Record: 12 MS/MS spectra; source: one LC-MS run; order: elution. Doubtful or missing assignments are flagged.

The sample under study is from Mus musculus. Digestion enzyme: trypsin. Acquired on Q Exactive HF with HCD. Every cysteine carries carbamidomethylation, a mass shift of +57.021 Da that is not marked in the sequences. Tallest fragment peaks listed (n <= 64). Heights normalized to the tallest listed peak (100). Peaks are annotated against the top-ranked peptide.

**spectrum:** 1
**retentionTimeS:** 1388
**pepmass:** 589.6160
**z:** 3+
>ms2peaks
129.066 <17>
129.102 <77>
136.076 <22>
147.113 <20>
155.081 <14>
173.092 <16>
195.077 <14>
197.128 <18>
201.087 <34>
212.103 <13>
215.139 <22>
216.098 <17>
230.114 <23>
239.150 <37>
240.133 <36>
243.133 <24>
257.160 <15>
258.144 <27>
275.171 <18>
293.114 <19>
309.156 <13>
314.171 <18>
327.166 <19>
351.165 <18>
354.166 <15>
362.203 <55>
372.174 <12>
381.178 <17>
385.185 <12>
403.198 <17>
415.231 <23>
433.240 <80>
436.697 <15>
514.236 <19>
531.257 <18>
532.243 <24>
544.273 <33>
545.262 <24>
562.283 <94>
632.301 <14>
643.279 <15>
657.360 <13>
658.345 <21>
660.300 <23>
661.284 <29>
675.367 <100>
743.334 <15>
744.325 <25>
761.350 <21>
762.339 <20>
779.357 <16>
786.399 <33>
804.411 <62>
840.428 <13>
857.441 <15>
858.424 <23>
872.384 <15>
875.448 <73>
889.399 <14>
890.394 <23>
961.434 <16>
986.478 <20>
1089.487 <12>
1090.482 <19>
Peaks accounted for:
147.113 y(1)
243.133 b(2)
372.174 b(3)
761.350 b(6)
889.399 b(7)
129.102 y(1)-H2O
354.166 b(3)-H2O
743.334 b(6)-H2O
872.384 b(7)-NH3
215.139 a(2)
890.394 b(7) M+1
Best hit: ELEELM[Oxidation]QSSPCVLSK at M+1 - doubtful; LETMNQCWESVLQK at M+1 - doubtful

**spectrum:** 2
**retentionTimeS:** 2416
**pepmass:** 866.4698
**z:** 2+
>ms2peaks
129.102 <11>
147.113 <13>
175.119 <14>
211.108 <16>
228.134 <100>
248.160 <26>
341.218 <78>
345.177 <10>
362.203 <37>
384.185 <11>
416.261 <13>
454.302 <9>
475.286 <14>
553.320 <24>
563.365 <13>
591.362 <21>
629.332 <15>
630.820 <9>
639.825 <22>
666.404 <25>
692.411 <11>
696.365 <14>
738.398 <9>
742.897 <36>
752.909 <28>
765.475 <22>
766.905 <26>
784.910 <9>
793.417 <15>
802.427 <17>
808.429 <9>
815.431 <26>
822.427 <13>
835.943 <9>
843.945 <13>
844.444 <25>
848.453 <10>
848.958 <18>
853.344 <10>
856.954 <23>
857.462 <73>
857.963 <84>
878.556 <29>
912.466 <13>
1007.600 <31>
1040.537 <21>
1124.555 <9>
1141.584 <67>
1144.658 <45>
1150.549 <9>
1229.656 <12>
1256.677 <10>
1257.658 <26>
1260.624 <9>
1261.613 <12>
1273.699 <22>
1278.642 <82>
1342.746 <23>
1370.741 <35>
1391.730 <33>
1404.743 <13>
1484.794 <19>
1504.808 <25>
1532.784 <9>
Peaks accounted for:
175.119 y(1)
416.261 y(3)
553.320 y(4)
666.404 y(5)
765.475 y(6)
878.556 y(7)
228.134 a(3)
Best hit: TPGVM[Oxidation]DSFLVLHQLR at M+3 - leaning

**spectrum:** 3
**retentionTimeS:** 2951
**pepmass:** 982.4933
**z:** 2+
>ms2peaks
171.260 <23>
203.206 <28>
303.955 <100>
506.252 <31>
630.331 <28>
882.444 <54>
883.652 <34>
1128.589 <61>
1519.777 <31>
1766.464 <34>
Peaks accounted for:
882.444 y(8)
1128.589 y(10)
1519.777 y(13)
Best hit: LSDKYEVFVSPDGLTHR at M+1 - tentative

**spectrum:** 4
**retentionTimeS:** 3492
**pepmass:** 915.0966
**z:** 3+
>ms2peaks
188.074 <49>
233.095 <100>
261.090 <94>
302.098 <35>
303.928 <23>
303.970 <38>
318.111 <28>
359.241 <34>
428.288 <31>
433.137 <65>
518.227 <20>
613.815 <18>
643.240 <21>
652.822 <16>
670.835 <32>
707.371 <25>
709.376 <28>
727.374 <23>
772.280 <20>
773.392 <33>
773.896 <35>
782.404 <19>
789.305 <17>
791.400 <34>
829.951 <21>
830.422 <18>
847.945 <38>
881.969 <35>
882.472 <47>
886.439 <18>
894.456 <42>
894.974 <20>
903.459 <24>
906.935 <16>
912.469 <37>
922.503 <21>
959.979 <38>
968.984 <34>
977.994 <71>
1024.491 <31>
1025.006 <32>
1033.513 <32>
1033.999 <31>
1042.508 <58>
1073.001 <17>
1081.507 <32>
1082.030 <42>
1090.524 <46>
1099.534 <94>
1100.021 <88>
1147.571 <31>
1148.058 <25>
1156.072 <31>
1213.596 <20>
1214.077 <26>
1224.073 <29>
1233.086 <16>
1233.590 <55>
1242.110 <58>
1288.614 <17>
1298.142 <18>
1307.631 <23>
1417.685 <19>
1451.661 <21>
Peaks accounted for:
977.994 y(17)(2+)
1042.508 y(18)(2+)
1099.534 y(19)(2+)
1156.072 y(20)(2+)
1213.596 y(21)(2+)
1242.110 y(22)(2+)
261.090 b(2)
318.111 b(3)
433.137 b(4)
789.305 b(7)
968.984 y(17)-H2O(2+)
1033.513 y(18)-H2O(2+)
1033.999 y(18)-NH3(2+)
1090.524 y(19)-H2O(2+)
1147.571 y(20)-NH3(2+)
1233.086 y(22)-H2O(2+)
1233.590 y(22)-NH3(2+)
643.240 b(6)-NH3
772.280 b(7)-NH3
233.095 a(2)
302.098 internal EGD
Best hit: MEGDLNEM[Oxidation]EIQLSQANRIASEAQK plus a sodium ion in place of a proton (+21.982 Da), site not determined - tentative

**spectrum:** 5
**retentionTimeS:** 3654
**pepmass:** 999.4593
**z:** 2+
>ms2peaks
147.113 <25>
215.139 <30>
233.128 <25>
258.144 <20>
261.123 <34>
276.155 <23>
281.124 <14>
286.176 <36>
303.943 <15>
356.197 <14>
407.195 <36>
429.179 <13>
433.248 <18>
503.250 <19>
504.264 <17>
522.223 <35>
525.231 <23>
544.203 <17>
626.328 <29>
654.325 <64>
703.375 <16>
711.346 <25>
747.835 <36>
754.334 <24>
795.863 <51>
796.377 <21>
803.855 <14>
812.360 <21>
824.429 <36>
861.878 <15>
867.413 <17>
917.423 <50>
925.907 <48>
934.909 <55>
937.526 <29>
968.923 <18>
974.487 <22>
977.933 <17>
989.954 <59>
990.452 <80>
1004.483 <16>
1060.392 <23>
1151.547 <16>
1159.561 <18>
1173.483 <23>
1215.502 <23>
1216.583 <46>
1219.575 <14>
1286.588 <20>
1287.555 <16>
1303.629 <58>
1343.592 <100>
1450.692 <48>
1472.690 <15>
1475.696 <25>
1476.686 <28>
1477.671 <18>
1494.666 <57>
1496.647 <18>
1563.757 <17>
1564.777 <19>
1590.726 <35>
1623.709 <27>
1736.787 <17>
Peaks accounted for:
147.113 y(1)
276.155 y(2)
504.264 y(4)
1303.629 y(12)
1563.757 y(14)
1494.666 b(14)
258.144 y(2)-H2O
917.423 y(8)-H2O
990.452 p-H2O(2+)
Best hit: MSSEM[Oxidation]LPASIESTNVEEK - doubtful; VKDHEDYNTELQEVEK with a sodium ion in place of a proton (+21.982 Da) (unlocalised) - doubtful

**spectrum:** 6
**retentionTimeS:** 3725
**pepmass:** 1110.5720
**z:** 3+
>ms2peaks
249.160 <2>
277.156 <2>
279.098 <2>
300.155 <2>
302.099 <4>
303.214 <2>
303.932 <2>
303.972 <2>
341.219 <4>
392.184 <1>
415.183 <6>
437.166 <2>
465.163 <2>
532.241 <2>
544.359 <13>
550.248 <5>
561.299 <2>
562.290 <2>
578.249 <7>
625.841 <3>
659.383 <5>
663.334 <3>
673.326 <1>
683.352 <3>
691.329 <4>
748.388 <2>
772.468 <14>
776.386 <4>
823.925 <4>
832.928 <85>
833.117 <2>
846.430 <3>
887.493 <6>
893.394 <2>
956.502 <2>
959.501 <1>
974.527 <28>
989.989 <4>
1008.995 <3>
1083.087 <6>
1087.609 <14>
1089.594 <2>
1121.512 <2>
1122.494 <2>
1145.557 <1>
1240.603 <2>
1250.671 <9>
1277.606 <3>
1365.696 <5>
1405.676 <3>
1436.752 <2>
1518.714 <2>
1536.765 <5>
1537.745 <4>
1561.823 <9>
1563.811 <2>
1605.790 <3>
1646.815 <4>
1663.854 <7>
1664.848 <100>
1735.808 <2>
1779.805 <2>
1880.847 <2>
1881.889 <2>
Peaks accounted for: none
Best hit: unassigned

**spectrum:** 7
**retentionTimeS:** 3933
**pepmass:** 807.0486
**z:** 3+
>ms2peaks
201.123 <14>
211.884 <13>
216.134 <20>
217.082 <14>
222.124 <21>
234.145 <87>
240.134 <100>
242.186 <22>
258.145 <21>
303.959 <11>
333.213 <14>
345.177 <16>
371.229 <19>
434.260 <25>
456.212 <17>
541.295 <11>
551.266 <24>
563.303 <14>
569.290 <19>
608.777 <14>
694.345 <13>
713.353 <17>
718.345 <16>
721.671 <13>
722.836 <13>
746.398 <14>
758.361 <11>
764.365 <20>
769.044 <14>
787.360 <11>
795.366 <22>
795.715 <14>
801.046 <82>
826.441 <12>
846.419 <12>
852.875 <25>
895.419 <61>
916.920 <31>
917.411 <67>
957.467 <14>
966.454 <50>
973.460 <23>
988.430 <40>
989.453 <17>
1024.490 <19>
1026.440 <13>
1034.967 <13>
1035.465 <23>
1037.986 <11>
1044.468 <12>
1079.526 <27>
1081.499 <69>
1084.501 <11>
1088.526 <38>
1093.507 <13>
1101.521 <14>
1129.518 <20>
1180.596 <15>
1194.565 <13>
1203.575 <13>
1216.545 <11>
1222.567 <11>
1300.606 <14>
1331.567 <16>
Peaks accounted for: none
Best hit: no reliable match

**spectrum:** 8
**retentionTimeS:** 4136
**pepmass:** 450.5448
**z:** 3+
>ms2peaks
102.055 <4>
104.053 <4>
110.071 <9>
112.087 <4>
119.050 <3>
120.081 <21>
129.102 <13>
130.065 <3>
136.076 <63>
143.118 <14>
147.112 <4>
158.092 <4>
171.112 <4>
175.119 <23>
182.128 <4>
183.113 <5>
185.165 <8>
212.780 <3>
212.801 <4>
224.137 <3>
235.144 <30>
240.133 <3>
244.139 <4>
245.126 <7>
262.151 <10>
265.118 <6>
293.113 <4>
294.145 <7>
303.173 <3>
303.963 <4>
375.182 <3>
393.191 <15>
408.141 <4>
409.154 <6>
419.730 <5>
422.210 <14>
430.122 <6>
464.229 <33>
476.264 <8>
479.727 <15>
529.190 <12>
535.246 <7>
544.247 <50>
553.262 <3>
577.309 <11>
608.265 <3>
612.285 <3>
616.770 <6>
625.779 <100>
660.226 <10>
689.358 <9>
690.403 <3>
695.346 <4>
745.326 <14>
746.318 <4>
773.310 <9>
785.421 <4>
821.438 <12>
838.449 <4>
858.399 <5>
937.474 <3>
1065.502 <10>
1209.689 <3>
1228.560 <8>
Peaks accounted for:
175.119 y(1)
262.151 y(2)
393.191 y(3)
464.229 y(4)
577.309 y(5)
821.438 y(7)
479.727 y(8)(2+)
544.247 y(9)(2+)
625.779 y(10)(2+)
529.190 b(4)
660.226 b(5)
773.310 b(6)
158.092 y(1)-NH3
244.139 y(2)-H2O
375.182 y(3)-H2O
535.246 y(9)-H2O(2+)
616.770 y(10)-H2O(2+)
245.126 b(2)-H2O
235.144 a(2)
265.118 internal YE-CO
293.113 internal YE
430.122 internal YED[Cation:Na]
102.055 imm(E)
104.053 imm(M)
112.087 imm(R-NH3)
136.076 imm(Y)
Best hit: VYEDMILAMSR plus a sodium ion in place of a proton (+21.982 Da), site not determined - fairly confident

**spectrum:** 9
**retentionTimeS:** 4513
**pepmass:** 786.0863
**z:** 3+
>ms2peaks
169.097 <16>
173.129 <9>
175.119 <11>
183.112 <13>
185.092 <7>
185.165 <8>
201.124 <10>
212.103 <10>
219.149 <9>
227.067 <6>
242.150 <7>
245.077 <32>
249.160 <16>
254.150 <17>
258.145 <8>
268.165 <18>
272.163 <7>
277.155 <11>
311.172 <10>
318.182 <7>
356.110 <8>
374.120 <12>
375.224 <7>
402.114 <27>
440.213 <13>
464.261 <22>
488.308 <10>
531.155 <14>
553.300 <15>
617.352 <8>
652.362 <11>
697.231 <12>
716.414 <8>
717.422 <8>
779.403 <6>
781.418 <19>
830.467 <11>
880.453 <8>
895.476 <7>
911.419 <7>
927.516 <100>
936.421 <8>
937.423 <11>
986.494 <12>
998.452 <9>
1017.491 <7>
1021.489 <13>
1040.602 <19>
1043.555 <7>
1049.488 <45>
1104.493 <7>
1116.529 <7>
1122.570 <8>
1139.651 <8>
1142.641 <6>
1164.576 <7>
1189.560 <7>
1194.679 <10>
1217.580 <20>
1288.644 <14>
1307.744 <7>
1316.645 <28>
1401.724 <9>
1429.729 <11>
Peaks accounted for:
375.224 y(3)
488.308 y(4)
617.352 y(5)
716.414 y(6)
830.467 y(7)
927.516 y(8)
464.261 y(8)(2+)
1040.602 y(9)
1307.744 y(12)
986.494 y(19)(2+)
201.124 b(2)
272.163 b(3)
1049.488 b(11)
1217.580 b(13)
1316.645 b(14)
1429.729 b(15)
258.145 y(2)-H2O
183.112 b(2)-H2O
254.150 b(3)-H2O
880.453 b(10)-H2O
173.129 a(2)
1021.489 a(11)
1288.644 a(14)
169.097 internal PA
212.103 internal PN
268.165 internal PAV
311.172 internal PNV
440.213 internal PNVE
553.300 internal PNVEI
652.362 internal PNVEIV
Best hit: ISAINDAGVGEPAVIPNVEIVEK plus a sodium ion in place of a proton (+21.982 Da), site not determined - fairly confident

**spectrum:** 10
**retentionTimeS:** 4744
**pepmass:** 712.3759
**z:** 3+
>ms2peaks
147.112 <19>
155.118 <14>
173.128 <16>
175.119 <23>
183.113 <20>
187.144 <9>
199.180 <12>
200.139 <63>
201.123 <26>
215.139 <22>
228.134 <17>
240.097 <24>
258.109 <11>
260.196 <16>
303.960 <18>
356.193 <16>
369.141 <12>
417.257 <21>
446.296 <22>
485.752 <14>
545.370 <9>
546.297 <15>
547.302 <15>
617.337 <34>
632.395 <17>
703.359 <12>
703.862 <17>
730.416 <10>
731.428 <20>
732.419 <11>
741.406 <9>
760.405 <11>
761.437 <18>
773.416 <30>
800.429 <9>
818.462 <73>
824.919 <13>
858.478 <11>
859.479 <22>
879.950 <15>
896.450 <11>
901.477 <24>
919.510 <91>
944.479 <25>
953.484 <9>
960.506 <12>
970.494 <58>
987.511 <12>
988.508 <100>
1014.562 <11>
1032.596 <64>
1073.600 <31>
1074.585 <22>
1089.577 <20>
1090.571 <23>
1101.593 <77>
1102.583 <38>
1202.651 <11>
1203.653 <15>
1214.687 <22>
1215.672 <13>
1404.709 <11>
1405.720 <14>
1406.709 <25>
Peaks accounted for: none
Best hit: unassigned

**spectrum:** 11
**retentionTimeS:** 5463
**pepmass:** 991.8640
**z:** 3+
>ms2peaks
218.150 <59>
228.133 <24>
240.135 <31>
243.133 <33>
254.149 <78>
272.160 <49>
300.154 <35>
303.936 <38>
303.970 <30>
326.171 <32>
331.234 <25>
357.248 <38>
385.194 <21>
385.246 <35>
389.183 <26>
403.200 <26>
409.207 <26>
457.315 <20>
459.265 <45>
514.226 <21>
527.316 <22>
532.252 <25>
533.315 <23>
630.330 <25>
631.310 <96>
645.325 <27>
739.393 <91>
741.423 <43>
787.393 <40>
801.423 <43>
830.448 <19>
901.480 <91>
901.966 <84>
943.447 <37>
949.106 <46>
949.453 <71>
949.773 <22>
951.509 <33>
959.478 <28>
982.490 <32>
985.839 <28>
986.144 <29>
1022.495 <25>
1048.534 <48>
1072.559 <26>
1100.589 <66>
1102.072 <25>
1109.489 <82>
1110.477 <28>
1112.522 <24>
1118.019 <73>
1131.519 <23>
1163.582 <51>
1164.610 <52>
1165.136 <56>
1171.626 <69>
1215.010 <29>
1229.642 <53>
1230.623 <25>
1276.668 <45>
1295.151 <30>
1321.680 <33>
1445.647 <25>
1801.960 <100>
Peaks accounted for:
218.150 y(2)
331.234 y(3)
533.315 y(5)
459.265 y(8)(2+)
1163.582 y(10)
1276.668 y(11)
1801.960 y(16)
901.480 y(16)(2+)
1100.589 y(20)(2+)
272.160 b(3)
385.246 b(4)
645.325 b(6)
830.448 b(8)
959.478 b(9)
1072.559 b(10)
1171.626 b(11)
1321.680 b(24)(2+)
630.330 y(6)-H2O
631.310 y(6)-NH3
787.393 y(14)-H2O(2+)
254.149 b(3)-H2O
357.248 a(4)
985.839 p-NH3(3+)
243.133 internal EL
300.154 internal GEL
326.171 internal PLD
389.183 internal MEK
403.200 internal SAIM
Best hit: LSAIMEKGELVPLDTVLDMLRDAMLAK at M+1 - doubtful

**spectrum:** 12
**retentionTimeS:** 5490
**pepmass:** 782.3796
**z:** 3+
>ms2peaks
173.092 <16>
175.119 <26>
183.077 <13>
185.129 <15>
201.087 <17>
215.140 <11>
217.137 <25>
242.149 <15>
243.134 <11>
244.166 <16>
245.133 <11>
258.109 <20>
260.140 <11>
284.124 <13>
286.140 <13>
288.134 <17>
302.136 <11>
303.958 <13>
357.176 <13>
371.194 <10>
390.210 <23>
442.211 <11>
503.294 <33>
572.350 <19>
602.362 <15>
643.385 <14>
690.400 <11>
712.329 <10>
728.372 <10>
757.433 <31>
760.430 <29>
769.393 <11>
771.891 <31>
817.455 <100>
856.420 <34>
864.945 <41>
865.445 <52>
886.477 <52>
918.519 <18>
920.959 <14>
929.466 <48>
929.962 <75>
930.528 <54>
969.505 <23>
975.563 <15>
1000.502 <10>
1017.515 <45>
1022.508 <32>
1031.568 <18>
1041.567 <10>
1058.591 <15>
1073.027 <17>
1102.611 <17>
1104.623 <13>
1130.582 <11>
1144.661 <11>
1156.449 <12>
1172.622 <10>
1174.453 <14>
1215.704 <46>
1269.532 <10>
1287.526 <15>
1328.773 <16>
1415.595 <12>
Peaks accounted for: none
Best hit: no reliable match